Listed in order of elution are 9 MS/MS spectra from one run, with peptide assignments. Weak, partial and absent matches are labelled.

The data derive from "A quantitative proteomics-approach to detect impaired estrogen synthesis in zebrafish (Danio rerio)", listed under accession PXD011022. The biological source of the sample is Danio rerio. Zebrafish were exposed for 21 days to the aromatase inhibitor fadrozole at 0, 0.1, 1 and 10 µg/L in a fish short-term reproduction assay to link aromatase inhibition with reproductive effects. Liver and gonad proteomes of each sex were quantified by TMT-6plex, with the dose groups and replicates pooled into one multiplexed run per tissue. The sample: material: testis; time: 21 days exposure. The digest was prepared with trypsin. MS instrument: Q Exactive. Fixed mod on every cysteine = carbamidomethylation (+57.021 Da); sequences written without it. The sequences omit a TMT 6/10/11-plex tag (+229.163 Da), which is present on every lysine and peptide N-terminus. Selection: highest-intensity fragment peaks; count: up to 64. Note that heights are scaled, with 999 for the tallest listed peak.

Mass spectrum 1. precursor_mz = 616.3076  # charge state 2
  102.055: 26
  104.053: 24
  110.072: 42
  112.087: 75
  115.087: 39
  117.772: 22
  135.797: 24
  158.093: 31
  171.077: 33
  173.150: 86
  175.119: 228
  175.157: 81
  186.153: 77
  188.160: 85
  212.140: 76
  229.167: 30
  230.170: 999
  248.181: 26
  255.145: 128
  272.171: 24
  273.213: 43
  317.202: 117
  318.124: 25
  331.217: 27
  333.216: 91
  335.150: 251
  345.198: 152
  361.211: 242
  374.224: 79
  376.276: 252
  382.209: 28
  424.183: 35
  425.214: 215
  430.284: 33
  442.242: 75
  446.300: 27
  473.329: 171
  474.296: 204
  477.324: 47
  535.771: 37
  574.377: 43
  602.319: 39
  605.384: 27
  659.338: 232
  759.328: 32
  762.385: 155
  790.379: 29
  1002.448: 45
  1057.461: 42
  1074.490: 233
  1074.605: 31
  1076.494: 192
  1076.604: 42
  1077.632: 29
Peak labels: 230.170 [tag ion] | 659.338 [b5] | 175.119 [y1] | 425.214 [y4-NH3] | 762.385 [a6] | 255.145 [y2-NH3] | 317.202 [b1] | 374.224 [b2] | 442.242 [y4] | 112.087 [R-NH3 immonium] | 602.319 [b4] | 158.093 [y1-NH3] | 790.379 [b6] | 104.053 [M immonium] | 272.171 [y2]
Interpretation: SGPMGMP(ox)GPR
Chance of being right: 75%

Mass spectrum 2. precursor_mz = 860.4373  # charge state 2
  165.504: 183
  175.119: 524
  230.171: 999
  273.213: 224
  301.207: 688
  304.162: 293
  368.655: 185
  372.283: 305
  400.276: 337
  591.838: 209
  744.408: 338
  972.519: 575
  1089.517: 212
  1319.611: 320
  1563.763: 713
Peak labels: 230.171 [tag ion] | 301.207 [b1] | 972.519 [b8] | 175.119 [y1] | 744.408 [b6] | 400.276 [b2] | 1319.611 [y12] | 372.283 [a2] | 304.162 [y2] | 273.213 [a1] | 1089.517 [y10]
Interpretation: AVTEGGVELSNEER isolated at M+1
Chance of being right: 99%
Chemical formula: C68[13C]4H120N19[15N]O28

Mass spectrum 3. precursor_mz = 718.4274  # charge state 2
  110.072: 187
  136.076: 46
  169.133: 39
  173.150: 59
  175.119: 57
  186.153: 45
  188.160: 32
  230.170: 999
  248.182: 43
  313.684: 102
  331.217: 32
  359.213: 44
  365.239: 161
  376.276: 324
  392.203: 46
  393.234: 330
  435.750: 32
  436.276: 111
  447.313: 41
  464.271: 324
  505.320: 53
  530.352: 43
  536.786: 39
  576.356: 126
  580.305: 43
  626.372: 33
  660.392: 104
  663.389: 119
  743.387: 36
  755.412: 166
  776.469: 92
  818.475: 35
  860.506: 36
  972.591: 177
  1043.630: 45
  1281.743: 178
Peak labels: 230.170 [tag ion] | 393.234 [b1] | 464.271 [b2] | 376.276 [y1] | 972.591 [y7] | 365.239 [a1] | 576.356 [y3] | 663.389 [y4] | 436.276 [a2] | 660.392 [b4] | 776.469 [y5] | 505.320 [y2] | 136.076 [Y immonium] | 1043.630 [y8] | 860.506 [b6]
Interpretation: YAPVISAEK
Chance of being right: 99%
Chemical formula: C61[13C]8H112N12[15N]2O18
Precursor error: -6.0 ppm
Termini: one end was not made by the enzyme

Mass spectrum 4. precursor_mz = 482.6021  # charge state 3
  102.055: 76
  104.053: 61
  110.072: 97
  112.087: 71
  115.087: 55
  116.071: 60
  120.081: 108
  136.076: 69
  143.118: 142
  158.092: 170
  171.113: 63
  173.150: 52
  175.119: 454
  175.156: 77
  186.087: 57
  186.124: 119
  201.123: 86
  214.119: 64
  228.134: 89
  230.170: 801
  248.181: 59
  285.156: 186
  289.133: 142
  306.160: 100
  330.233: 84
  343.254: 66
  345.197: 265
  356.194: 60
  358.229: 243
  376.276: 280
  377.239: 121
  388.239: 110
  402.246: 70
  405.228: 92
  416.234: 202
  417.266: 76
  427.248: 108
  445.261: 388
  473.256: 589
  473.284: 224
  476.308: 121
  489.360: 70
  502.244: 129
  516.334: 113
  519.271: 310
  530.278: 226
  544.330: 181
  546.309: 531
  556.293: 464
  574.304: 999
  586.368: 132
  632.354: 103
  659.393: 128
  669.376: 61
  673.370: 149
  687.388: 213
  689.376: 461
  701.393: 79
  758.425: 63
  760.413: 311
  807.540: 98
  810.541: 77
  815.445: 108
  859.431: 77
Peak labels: 230.170 [tag ion] | 175.119 [y1] | 445.261 [b2] | 358.229 [b1] | 473.284 [y4] | 544.330 [b3] | 158.092 [y1-NH3] | 673.370 [b4] | 586.368 [y5] | 516.334 [a3] | 427.248 [b2-H2O] | 330.233 [a1] | 701.393 [y6] | 859.431 [b6] | 417.266 [a2] | 102.055 [E immonium] | 112.087 [R-NH3 immonium] | 402.246 [y3]
Interpretation: QSVEADIANLR isolated at M+1
Chance of being right: 99%
Chemical formula: C58[13C]4H106N17[15N]O21

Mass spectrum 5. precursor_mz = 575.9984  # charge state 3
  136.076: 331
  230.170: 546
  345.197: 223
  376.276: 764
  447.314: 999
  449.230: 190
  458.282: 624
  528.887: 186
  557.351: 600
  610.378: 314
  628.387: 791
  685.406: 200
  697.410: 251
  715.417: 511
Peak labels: 447.314 [y2] | 628.387 [b4] | 376.276 [y1] | 458.282 [b2] | 557.351 [b3] | 230.170 [tag ion] | 715.417 [b5] | 136.076 [Y immonium] | 610.378 [y3] | 697.410 [b5-H2O] | 345.197 [b1]
Interpretation: DLVASIDATYAK isolated at M+1
Chance of being right: 99%
Chemical formula: C72[13C]8H131N15[15N]2O24

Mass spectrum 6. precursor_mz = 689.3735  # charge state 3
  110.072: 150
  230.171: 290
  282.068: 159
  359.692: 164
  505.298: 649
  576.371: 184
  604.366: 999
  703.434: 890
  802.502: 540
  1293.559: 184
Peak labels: 604.366 [b3] | 703.434 [b4] | 505.298 [b2] | 802.502 [b5] | 230.171 [tag ion] | 576.371 [a3]
Interpretation: FQVVVLTNSSLDEQTR isolated at M+1
Chance of being right: 90%
Chemical formula: C87[13C]4H150N23[15N]O30

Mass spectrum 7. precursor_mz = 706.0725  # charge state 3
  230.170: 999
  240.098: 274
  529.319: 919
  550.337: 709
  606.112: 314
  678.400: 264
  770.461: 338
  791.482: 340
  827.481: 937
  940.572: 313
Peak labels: 230.170 [tag ion] | 827.481 [b6] | 529.319 [b3] | 550.337 [y3] | 791.482 [y5] | 770.461 [b5] | 940.572 [b7] | 678.400 [y4]
Interpretation: LADLQGIQQQLQSSK isolated at M+1
Chance of being right: 90%
Chemical formula: C86[13C]8H161N23[15N]2O29

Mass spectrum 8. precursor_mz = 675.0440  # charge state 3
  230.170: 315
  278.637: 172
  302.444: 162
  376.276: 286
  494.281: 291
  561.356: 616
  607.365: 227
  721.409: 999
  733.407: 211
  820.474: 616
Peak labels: 721.409 [b4] | 561.356 [y3] | 820.474 [b5] | 230.170 [tag ion] | 494.281 [b2] | 376.276 [y1] | 607.365 [b3] | 733.407 [y5]
Interpretation: YTLNVLENLGDGQK isolated at M+1
Chance of being right: 98%
Chemical formula: C84[13C]8H150N20[15N]2O28

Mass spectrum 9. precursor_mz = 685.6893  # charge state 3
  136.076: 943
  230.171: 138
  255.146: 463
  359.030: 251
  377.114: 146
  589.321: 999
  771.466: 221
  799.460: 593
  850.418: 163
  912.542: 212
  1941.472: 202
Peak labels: 589.321 [b3] | 136.076 [Y immonium] | 799.460 [b5] | 255.146 [y2-NH3] | 771.466 [a5] | 912.542 [b6] | 850.418 [y7] | 230.171 [tag ion]
Interpretation: LMDPLLYEYAGTWPR isolated at M+1
Chance of being right: 90%
Chemical formula: C94[13C]4H145N20[15N]O25S